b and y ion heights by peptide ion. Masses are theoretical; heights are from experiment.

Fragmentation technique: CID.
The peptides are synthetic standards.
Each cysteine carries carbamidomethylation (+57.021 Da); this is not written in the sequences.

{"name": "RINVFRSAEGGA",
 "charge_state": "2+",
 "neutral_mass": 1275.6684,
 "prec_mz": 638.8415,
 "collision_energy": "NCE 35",
 "msms": [[270.192,2,"b2"],[333.140,2,"y4"],[384.235,4,"b3"],[393.740,9,"b6(2+)"],[404.178,2,"y5"],[437.256,5,"b7(2+)"],[447.227,2,"y9(2+)"],[472.775,6,"b8(2+)"],[483.304,6,"b4"],[491.210,5,"y6"],[504.249,2,"y10(2+)"],[537.296,35,"b9(2+)"],[560.791,8,"y11(2+)"],[565.807,6,"b10(2+)"],[594.318,24,"b11(2+)"],[630.372,100,"b5"],[647.311,10,"y7"],[786.473,11,"b6"],[794.379,7,"y8"],[873.505,2,"b7"],[893.448,5,"y9"],[1007.490,11,"y10"],[1120.575,14,"y11"],[1130.607,1,"b10"]]}

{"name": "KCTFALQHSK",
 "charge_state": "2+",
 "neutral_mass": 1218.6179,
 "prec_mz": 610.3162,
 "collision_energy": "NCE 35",
 "msms": [[234.145,7,"y2"],[289.133,8,"b2"],[304.647,3,"b5(2+)"],[342.195,1,"y6(2+)"],[371.204,12,"y3"],[390.181,3,"b3"],[415.730,3,"y7(2+)"],[425.218,1,"b7(2+)"],[466.253,5,"y8(2+)"],[493.747,5,"b8(2+)"],[499.262,13,"y4"],[537.249,49,"b4"],[546.269,100,"y9(2+)"],[683.383,17,"y6"],[721.370,13,"b6"],[830.452,20,"y7"],[849.429,12,"b7"],[931.500,36,"y8"],[986.488,12,"b8"],[1073.520,13,"b9"],[1091.530,57,"y9"]]}

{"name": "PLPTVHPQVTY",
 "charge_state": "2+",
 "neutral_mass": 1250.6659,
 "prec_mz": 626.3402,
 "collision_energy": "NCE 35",
 "msms": [[182.081,5,"y1"],[211.144,16,"b2"],[283.129,8,"y2"],[382.197,2,"y3"],[409.245,5,"b4"],[422.222,2,"y7(2+)"],[435.745,2,"b8(2+)"],[485.279,9,"b9(2+)"],[508.313,13,"b5"],[510.256,3,"y4"],[521.272,59,"y9(2+)"],[535.803,46,"b10(2+)"],[577.814,4,"y10(2+)"],[607.309,31,"y5"],[645.372,22,"b6"],[742.425,1,"b7"],[744.367,12,"y6"],[843.436,3,"y7"],[870.483,3,"b8"],[969.552,11,"b9"],[1041.536,100,"y9"],[1070.599,11,"b10"]]}

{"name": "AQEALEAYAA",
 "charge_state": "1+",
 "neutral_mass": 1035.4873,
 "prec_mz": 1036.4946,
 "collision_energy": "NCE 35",
 "msms": [[513.267,2,"b5"],[642.309,6,"b6"],[713.346,19,"b7"],[837.399,1,"y8"],[876.410,84,"b8"],[947.447,100,"b9"]]}

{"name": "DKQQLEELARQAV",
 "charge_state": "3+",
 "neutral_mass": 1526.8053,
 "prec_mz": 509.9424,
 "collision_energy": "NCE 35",
 "msms": [[189.123,2,"y2"],[250.627,1,"b4(2+)"],[317.182,1,"y3"],[329.206,3,"y6(2+)"],[372.188,5,"b3"],[393.727,3,"y7(2+)"],[436.211,7,"b7(2+)"],[458.248,2,"y8(2+)"],[473.283,7,"y4"],[492.753,24,"b8(2+)"],[500.246,9,"b4"],[528.272,8,"b9(2+)"],[544.320,20,"y5"],[606.323,10,"b10(2+)"],[613.330,2,"b5"],[642.849,6,"y11(2+)"],[657.404,6,"y6"],[670.352,18,"b11(2+)"],[705.870,100,"b12(2+)"],[706.896,14,"y12(2+)"],[742.373,3,"b6"],[786.447,4,"y7"],[871.416,3,"b7"]]}

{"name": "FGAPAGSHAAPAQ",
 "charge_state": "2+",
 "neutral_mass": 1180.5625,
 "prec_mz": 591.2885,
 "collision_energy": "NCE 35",
 "msms": [[205.097,4,"b2"],[218.114,4,"y2"],[276.134,7,"b3"],[297.653,2,"y6(2+)"],[315.166,52,"y3"],[363.172,1,"b8(2+)"],[373.187,1,"b4"],[386.203,6,"y4"],[444.224,7,"b5"],[453.725,61,"y10(2+)"],[457.241,2,"y5"],[482.735,6,"b11(2+)"],[489.244,7,"y11(2+)"],[501.246,3,"b6"],[517.754,9,"y12(2+)"],[518.254,11,"b12(2+)"],[681.331,2,"y7"],[725.337,4,"b8"],[738.353,7,"y8"],[796.374,5,"b9"],[809.390,4,"y9"],[867.411,100,"b10"],[906.443,25,"y10"],[964.464,4,"b11"],[1034.501,1,"y12"],[1035.501,18,"b12"]]}

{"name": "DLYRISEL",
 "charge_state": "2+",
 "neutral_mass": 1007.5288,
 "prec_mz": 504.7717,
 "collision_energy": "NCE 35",
 "msms": [[229.118,100,"b2"],[261.145,18,"y2"],[331.187,2,"b5(2+)"],[348.177,18,"y3"],[374.703,23,"b6(2+)"],[390.716,6,"y6(2+)"],[392.182,14,"b3"],[439.224,47,"b7(2+)"],[447.258,10,"y7(2+)"],[461.261,33,"y4"],[548.283,33,"b4"],[617.362,24,"y5"],[661.367,39,"b5"],[748.399,87,"b6"],[780.425,96,"y6"],[877.441,87,"b7"]]}

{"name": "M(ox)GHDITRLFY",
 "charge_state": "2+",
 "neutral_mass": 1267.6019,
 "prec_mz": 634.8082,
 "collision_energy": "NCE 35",
 "msms": [[285.621,11,"b5(2+)"],[329.150,8,"y2"],[342.123,4,"b3"],[414.195,16,"b7(2+)"],[442.234,9,"y3"],[457.150,20,"b4"],[470.737,44,"b8(2+)"],[532.780,92,"y8(2+)"],[544.271,100,"b9(2+)"],[561.291,4,"y9(2+)"],[570.234,9,"b5"],[598.335,7,"y4"],[671.282,3,"b6"],[699.382,20,"y5"],[812.466,16,"y6"],[827.383,6,"b7"],[927.493,24,"y7"],[940.467,11,"b8"],[1064.552,3,"y8"],[1087.535,3,"b9"],[1121.574,3,"y9"]]}

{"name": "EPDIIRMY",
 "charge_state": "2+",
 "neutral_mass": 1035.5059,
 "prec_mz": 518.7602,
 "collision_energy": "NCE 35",
 "msms": [[182.081,41,"y1"],[227.103,3,"b2"],[313.122,25,"y2"],[342.130,2,"b3"],[348.199,2,"y5(2+)"],[362.703,14,"b6(2+)"],[405.713,8,"y6(2+)"],[428.223,38,"b7(2+)"],[454.239,6,"y7(2+)"],[455.214,4,"b4"],[469.223,100,"y3"],[568.298,1,"b5"],[582.307,84,"y4"],[695.391,2,"y5"],[724.399,15,"b6"],[810.418,6,"y6"],[855.439,31,"b7"],[907.471,1,"y7"]]}

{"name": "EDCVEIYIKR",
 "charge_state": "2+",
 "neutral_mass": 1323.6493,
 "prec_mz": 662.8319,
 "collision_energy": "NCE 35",
 "msms": [[245.077,2,"b2"],[303.214,13,"y2"],[346.726,1,"y5(2+)"],[405.107,12,"b3"],[411.248,2,"y6(2+)"],[416.298,21,"y3"],[460.782,3,"y7(2+)"],[504.176,5,"b4"],[540.797,100,"y8(2+)"],[575.776,2,"b9(2+)"],[579.361,63,"y4"],[598.311,33,"y9(2+)"],[633.218,14,"b5"],[692.445,51,"y5"],[746.303,5,"b6"],[821.488,87,"y6"],[909.366,5,"b7"],[920.556,28,"y7"],[1022.450,3,"b8"],[1080.587,6,"y8"],[1150.545,1,"b9"],[1195.614,3,"y9"]]}

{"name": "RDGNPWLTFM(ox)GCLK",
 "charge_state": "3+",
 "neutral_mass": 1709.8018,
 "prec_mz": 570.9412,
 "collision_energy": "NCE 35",
 "msms": [[260.197,5,"y2"],[270.630,5,"b5(2+)"],[272.135,2,"b2"],[312.646,3,"y5(2+)"],[329.157,1,"b3"],[363.670,80,"b6(2+)"],[386.180,15,"y6(2+)"],[420.228,79,"y3"],[436.704,62,"y7(2+)"],[443.200,39,"b4"],[470.735,67,"b8(2+)"],[477.249,47,"y4"],[493.246,24,"y8(2+)"],[540.253,6,"b5"],[544.270,36,"b9(2+)"],[617.787,31,"b10(2+)"],[624.284,43,"y5"],[634.812,5,"y10(2+)"],[646.298,11,"b11(2+)"],[720.344,2,"y12(2+)"],[726.332,55,"b6"],[771.353,39,"y6"],[782.855,81,"b13(2+)"],[839.416,31,"b7"],[872.400,100,"y7"],[940.464,5,"b8"],[985.485,33,"y8"]]}

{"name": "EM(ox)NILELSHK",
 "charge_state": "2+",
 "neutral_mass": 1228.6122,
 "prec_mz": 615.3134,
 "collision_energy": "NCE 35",
 "msms": [[277.085,5,"b2"],[284.172,7,"y2"],[371.204,22,"y3"],[391.128,4,"b3"],[477.274,5,"y8(2+)"],[484.288,34,"y4"],[504.212,14,"b4"],[542.261,2,"b9(2+)"],[550.792,7,"y9(2+)"],[726.414,100,"y6"],[746.339,5,"b6"],[839.499,11,"y7"],[859.423,6,"b7"],[946.455,3,"b8"],[953.541,24,"y8"],[1083.514,7,"b9"],[1100.577,2,"y9"]]}

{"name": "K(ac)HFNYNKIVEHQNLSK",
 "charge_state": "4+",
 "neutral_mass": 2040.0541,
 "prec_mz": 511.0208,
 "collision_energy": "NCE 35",
 "msms": [[147.113,4,"y1"],[228.124,3,"b3(2+)"],[234.145,14,"y2"],[242.801,3,"y6(3+)"],[244.787,2,"b5(3+)"],[285.145,7,"b4(2+)"],[295.169,5,"y5(2+)"],[308.172,63,"b2"],[347.229,9,"y3"],[356.533,6,"y9(3+)"],[363.698,37,"y6(2+)"],[366.677,6,"b5(2+)"],[396.217,2,"b9(3+)"],[399.231,7,"y10(3+)"],[423.698,6,"b6(2+)"],[428.220,8,"y7(2+)"],[437.246,8,"y11(3+)"],[439.231,2,"b10(3+)"],[455.240,13,"b3"],[461.272,37,"y4"],[477.754,47,"y8(2+)"],[484.918,66,"b11(3+)"],[487.746,8,"b7(2+)"],[491.600,28,"y12(3+)"],[527.604,31,"b12(3+)"],[529.614,7,"y13(3+)"],[534.296,69,"y9(2+)"],[544.288,22,"b8(2+)"],[565.618,33,"b13(3+)"],[569.283,39,"b4"],[578.637,100,"y14(3+)"],[589.330,67,"y5"],[593.822,44,"b9(2+)"],[598.343,35,"y10(2+)"],[603.313,25,"b14(3+)"],[624.323,100,"y15(3+)"],[632.323,55,"b15(3+)"],[655.365,25,"y11(2+)"],[658.343,40,"b10(2+)"],[726.389,43,"y6"],[732.346,32,"b5"],[736.896,16,"y12(2+)"],[790.902,5,"b12(2+)"],[793.918,9,"y13(2+)"],[846.389,24,"b6"],[847.924,17,"b13(2+)"],[855.432,11,"y7"],[867.452,2,"y14(2+)"],[904.466,4,"b14(2+)"],[954.500,6,"y8"],[974.484,7,"b7"],[1067.584,1,"y9"]]}

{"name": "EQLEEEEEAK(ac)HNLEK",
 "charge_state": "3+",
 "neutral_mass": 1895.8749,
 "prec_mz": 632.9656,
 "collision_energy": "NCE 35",
 "msms": [[258.108,2,"b2"],[371.193,1,"b3"],[405.727,1,"y6(2+)"],[441.246,4,"y7(2+)"],[503.282,2,"y4"],[505.767,5,"y8(2+)"],[570.288,13,"y9(2+)"],[640.341,1,"y5"],[699.331,74,"y11(2+)"],[754.829,19,"b12(2+)"],[763.852,84,"y12(2+)"],[810.447,1,"y6"],[811.371,5,"b13(2+)"],[820.394,100,"y13(2+)"],[875.892,2,"b14(2+)"],[881.484,1,"y7"]]}